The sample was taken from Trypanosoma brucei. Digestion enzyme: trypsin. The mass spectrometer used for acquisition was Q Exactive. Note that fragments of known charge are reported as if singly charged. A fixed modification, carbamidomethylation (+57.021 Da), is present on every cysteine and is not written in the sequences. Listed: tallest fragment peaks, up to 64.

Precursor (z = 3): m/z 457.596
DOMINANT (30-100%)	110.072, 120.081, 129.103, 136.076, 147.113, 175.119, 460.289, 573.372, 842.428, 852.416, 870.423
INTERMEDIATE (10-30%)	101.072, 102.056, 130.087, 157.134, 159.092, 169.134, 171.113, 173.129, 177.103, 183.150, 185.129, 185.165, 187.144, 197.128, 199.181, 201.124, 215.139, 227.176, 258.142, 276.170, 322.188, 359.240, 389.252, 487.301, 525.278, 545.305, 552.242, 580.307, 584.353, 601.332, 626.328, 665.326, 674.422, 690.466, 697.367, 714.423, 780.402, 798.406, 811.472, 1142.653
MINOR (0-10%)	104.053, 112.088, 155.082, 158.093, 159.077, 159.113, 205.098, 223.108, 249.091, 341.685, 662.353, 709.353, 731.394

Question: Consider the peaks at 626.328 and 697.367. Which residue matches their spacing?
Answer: Observed difference: 71.039. Matching residue: alanine (A). Residue mass: 71.037.

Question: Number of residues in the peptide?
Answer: It has 13 residues.

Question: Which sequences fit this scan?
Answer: VGRPN[Deamidated]TATLALTR
P(correct): 95%

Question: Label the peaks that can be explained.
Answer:
mz,ion
112.09,imm. R-NH3
129.10,a2
158.09,y1-NH3
175.12,y1
276.17,y2
389.25,y3
460.29,y4
525.28,b5
573.37,y5
626.33,b6
674.42,y6
697.37,b7
780.40,b8-H2O
798.41,b8

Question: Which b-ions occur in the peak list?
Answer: b5, b6, b7 and b8.

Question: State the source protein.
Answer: Uncharacterized protein (Tb11.01.8770, Q380Y7), residues 685 to 697.

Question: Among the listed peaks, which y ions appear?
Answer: y1, y2, y3, y4, y5 and y6.

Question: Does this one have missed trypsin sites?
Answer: Zero.